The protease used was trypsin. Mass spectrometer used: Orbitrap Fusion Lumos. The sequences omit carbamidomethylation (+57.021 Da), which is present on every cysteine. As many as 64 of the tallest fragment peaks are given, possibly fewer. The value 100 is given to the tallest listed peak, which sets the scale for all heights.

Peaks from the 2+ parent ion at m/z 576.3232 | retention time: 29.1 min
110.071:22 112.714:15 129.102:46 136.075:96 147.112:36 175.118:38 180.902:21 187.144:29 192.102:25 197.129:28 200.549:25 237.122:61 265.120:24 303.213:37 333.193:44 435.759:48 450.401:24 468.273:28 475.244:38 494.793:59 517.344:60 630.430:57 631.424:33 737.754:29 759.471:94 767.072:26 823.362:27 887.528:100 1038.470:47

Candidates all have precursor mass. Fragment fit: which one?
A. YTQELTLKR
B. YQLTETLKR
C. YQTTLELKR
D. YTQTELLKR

A, i.e. YTQELTLKR. Counting the matched b and y ions gives 8 for A, 4 for B, 4 for C and 6 for D.

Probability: 0.99
Explained peaks:
- 136.075: imm Y
- 175.118: y1
- 237.122: a2
- 265.120: b2
- 303.213: y2
- 435.759: y7-NH3 2+
- 494.793: y8 2+
- 517.344: y4
- 630.430: y5
- 759.471: y6
- 887.528: y7